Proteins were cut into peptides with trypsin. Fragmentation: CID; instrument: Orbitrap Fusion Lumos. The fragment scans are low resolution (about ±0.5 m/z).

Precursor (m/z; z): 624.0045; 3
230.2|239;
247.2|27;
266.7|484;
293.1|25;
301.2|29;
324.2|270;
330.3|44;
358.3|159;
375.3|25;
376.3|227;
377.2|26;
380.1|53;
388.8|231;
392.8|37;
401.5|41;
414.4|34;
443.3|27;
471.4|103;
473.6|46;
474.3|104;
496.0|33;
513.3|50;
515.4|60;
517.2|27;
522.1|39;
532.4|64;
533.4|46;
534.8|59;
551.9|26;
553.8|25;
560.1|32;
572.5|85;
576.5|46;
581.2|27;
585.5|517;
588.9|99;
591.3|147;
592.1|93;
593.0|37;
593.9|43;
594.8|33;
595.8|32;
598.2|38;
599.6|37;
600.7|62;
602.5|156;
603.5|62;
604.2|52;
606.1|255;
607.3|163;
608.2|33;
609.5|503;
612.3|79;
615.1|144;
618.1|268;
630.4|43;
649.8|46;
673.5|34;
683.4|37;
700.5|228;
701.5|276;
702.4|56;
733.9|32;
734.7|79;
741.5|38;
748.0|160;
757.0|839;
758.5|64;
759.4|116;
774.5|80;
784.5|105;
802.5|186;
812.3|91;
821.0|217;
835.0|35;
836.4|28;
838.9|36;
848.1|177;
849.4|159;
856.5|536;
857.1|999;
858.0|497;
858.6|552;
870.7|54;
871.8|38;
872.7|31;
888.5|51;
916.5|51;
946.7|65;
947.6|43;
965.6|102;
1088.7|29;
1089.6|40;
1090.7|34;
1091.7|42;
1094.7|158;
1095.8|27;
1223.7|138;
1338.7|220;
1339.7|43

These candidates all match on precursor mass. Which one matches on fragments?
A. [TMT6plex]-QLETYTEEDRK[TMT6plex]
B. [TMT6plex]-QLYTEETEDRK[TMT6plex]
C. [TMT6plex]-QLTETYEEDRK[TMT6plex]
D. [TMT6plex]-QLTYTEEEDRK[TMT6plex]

Pick C, [TMT6plex]-QLTETYEEDRK[TMT6plex].

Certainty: 0.99
Ion assignments: y_1 (376.3); y_2 (532.4); y_2²⁺ (266.7); y_3²⁺ (324.2); y_4²⁺ (388.8); y_6²⁺ (534.8); y_7²⁺ (585.5); y_9²⁺ (700.5); y_10²⁺ (757.0); b_1 (358.3); b_2 (471.4); b_3 (572.5); b_4 (701.5); b_5 (802.5); b_6 (965.6); b_7 (1094.7); b_8 (1223.7); b_9 (1338.7); y_2-NH3 (515.4); y_3-NH3 (630.4); y_4-H2O (758.5); y_4-NH3 (759.4); y_5-NH3 (888.5); b_5-H2O (784.5); b_6-H2O²⁺ (474.3); a_1 (330.3); b_10²⁺ or y_10-H2O²⁺ (748.0); precursor-H2O³⁺ (618.1); y_1 13C (377.2); b_4 13C (702.4); b_7 13C (1095.8); b_9 13C (1339.7)